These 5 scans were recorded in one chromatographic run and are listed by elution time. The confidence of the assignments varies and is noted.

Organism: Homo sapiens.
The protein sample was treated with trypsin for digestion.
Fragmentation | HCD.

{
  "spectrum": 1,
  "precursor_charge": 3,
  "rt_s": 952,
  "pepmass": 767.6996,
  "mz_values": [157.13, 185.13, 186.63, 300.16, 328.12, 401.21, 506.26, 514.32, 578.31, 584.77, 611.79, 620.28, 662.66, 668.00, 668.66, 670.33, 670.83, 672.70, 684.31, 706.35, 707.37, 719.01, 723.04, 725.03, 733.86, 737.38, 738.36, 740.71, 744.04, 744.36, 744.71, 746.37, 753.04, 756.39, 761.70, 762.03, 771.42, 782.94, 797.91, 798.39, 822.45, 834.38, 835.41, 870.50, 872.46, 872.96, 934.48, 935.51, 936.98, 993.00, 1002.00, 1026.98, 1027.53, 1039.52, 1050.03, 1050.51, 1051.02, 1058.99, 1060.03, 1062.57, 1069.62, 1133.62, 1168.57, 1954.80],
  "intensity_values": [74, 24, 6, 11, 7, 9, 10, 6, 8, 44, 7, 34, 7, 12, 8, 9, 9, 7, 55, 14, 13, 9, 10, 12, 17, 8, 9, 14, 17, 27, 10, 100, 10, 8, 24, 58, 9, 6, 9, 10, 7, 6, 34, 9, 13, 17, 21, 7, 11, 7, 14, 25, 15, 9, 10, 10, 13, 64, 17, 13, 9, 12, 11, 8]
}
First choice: ALDEETRSHEAQVQEM(+15.99)RQK (90%)
PTMs: oxidation on M16
Precursor error: -2.0 ppm
Share of listed intensity explained: 52%
Annotated peaks: a2 (157.13) | b2 (185.13) | b3 (300.16) | y4 (578.31) | b10++ (584.77) | b11++ (620.28) | b12++ (684.31) | p-CH4SO+++ (746.37) | p-H2O+++ (761.70) | p-NH3+++ (762.03) | y6 (835.41) | y7 (934.48) | y17-CH4SO++ (1026.98) | y17++ (1058.99)

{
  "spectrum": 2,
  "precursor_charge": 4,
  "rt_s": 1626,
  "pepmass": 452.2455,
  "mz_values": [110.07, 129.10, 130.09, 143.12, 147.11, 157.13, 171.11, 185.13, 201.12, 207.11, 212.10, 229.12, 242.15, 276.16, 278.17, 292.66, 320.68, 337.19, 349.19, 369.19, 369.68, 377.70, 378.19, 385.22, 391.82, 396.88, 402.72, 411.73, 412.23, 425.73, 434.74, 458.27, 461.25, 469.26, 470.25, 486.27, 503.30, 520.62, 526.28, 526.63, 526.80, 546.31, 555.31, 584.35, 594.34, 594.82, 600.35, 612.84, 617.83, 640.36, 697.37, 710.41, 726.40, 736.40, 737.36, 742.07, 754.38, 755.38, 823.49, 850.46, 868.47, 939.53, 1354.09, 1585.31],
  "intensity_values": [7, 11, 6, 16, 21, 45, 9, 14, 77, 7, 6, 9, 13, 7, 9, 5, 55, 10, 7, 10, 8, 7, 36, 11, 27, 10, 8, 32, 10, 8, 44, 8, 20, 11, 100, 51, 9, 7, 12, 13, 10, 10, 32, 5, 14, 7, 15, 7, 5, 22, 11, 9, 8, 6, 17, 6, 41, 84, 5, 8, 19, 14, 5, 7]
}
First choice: DIRTPNGLAIDHRAEK (99%)
PTMs: none
Precursor error: -0.8 ppm
Share of listed intensity explained: 78%
Annotated peaks: imm. H (110.07) | y1-H2O (129.10) | y1-NH3 (130.09) | int. GL-CO (143.12) | y1 (147.11) | int. LA-CO (157.13) | int. GL (171.11) | int. LA (185.13) | a2 (201.12) | int. PN (212.10) | b2 (229.12) | int. GLA (242.15) | y2 (276.16) | y5++ (320.68) | b6++ (349.19) | b7-NH3++ (369.19) | y6-NH3++ (369.68) | b7++ (377.70) | y6++ (378.19) | b3 (385.22) | b8-NH3++ (425.73) | y7++ (434.74) | a4 (458.27) | b9-NH3++ (461.25) | int. RTPN (469.26) | y8++ (470.25) | b4 (486.27) | y4 (503.30) | y14+++ (526.63) | y9++ (526.80) | y10-H2O++ (546.31) | y10++ (555.31) | y5 (640.36) | b6 (697.37) | b7-NH3 (737.36) | b7 (754.38) | y6 (755.38) | y7-H2O (850.46) | y7 (868.47)

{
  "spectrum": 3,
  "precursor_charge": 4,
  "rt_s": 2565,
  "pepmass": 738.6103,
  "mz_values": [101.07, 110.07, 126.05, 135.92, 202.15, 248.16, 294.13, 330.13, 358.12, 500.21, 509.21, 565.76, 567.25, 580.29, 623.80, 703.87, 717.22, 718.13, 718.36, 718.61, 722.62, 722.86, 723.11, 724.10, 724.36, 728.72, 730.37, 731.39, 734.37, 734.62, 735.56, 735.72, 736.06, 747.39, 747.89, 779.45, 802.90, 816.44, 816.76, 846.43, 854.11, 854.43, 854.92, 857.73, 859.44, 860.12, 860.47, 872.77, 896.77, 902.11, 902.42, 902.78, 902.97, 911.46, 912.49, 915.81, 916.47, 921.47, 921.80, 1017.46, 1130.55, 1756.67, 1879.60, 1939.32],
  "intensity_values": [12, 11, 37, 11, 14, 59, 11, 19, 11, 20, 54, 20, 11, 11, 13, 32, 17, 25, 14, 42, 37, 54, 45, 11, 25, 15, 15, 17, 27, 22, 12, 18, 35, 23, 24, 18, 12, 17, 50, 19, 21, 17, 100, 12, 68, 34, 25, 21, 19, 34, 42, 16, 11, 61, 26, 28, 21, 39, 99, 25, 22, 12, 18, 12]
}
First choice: (+42.01)-M(+15.99)WENRQNLLSQSHAYQQFLRDTK (90%)
PTMs: acetylation on the N-terminus and oxidation on M1
Precursor error: -0.8 ppm
Share of listed intensity explained: 33%
Annotated peaks: imm. Q (101.07) | imm. H (110.07) | y2 (248.16) | b2-H2O (358.12) | b7-H2O++ (500.21) | b7++ (509.21) | b8++ (565.76) | y11++ (703.87) | y12++ (747.39) | y12++ isotope (747.89) | y6 (779.45) | y13-NH3++ (802.90) | y14++ (854.92) | y21+++ (859.44) | y15-NH3++ (902.97) | y15++ (911.46) | y22+++ (921.47)

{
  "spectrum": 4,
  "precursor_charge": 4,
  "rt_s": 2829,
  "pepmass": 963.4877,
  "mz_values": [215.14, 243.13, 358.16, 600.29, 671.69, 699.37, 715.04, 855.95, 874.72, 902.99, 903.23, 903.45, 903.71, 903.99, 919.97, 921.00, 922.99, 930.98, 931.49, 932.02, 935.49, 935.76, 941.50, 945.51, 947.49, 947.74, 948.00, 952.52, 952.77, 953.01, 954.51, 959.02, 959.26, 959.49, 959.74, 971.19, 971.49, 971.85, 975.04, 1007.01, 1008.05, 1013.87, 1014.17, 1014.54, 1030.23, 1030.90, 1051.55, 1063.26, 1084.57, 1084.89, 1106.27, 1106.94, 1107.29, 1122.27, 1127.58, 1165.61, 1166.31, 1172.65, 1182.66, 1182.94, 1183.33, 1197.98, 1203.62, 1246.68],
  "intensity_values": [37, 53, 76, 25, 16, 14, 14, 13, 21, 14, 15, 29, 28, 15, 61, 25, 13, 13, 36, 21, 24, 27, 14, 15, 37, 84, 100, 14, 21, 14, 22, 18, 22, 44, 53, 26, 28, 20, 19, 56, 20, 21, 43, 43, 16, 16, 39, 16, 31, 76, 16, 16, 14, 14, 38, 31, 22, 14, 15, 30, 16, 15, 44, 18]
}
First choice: LEDLEVIQHRFESLEPEM(+15.99)NNQASRVAVVNQIAR (60%)
Annotated peaks: a2 (215.14) | b2 (243.13) | b3 (358.16) | b5 (600.29) | y18+++ (671.69) | b6 (699.37) | b15++ (919.97) | b16-H2O++ (959.49) | y18++ (1007.01) | y26+++ (1013.87) | y27+++ (1051.55) | y28+++ (1084.57) | y28+++ isotope (1084.89) | y29+++ (1127.58) | y31+++ (1203.62)

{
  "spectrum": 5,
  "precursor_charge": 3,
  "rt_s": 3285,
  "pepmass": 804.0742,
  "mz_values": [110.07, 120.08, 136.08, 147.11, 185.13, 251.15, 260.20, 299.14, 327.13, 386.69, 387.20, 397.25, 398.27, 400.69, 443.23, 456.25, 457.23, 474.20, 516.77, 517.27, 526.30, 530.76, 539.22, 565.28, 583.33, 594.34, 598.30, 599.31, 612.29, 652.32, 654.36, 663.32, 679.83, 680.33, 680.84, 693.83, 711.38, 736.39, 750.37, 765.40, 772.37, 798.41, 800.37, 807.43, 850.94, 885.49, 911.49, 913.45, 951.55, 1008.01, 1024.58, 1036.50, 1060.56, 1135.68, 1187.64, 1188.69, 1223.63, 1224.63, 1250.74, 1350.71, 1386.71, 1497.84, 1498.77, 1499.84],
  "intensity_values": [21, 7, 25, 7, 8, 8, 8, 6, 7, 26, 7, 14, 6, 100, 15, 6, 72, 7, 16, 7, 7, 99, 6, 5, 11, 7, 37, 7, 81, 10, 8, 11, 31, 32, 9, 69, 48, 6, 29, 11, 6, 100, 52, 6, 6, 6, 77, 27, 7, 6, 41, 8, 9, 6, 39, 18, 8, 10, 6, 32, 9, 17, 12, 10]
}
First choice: EERTFHIFYYLLSGAGEHLK (99%)
PTMs: none
Precursor error: -4.5 ppm
Share of listed intensity explained: 71%
Annotated peaks: imm. H (110.07) | imm. F (120.08) | imm. Y (136.08) | y1 (147.11) | int. HI (251.15) | y2 (260.20) | int. YY-CO (299.14) | int. YY (327.13) | a3 (387.20) | y3 (397.25) | b6++ (400.69) | y9++ (456.25) | b7++ (457.23) | int. FYY (474.20) | y4 (526.30) | b8++ (530.76) | b9++ (612.29) | b10++ (693.83) | y7 (711.38) | b11++ (750.37) | a6 (772.37) | y8 (798.41) | b6 (800.37) | y9 (911.49) | b7 (913.45) | y10 (1024.58) | y11 (1187.64) | y12 (1350.71)